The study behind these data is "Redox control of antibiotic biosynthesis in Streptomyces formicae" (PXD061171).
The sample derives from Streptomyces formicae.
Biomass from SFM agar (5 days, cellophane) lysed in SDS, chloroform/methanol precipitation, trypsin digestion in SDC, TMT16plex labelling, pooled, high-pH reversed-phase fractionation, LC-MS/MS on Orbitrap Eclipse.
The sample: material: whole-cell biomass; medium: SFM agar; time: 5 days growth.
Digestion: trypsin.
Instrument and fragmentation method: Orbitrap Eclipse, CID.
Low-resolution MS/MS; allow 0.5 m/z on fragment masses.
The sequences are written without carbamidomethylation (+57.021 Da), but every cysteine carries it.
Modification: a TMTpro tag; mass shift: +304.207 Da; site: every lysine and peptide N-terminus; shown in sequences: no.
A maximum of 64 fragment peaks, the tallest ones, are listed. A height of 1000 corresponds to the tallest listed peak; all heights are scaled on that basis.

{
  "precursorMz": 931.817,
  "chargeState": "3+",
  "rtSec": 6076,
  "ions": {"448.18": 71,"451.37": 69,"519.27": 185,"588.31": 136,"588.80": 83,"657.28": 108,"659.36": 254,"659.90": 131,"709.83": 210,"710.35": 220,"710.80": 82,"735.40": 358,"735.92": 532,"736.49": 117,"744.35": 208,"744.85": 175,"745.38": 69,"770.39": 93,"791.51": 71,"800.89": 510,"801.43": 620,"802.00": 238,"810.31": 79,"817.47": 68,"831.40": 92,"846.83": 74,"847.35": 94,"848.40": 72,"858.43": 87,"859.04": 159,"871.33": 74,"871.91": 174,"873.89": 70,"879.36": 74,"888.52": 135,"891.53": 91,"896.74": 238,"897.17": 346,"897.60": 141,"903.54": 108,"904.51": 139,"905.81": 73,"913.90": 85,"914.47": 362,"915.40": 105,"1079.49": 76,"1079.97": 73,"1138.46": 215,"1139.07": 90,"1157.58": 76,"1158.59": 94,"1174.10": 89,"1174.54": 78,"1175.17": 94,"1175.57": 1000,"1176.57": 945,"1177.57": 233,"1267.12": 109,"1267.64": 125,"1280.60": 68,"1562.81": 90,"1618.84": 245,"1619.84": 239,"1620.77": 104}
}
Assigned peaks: y3+ 448.18; y4+ 519.27; y8+ 847.35; y12+ 1175.57; y12++ 588.31; b5+ 903.54; b12+ 1618.84; b12++ 810.31; b13++ 858.43; b20++ 1138.46; b21++ 1174.10; b22++ 1267.12; y12-H2O+ 1157.58; y12-NH3+ 1158.59; b12-H2O++ 800.89; b19-H2O++ 1079.49; b12+ iso1 1619.84
Likeliest peptide: LADLWLDDATSLPSGSGTAVAWSR
Match probability: 0.60
Precursor neutral mass: 2792.429 Da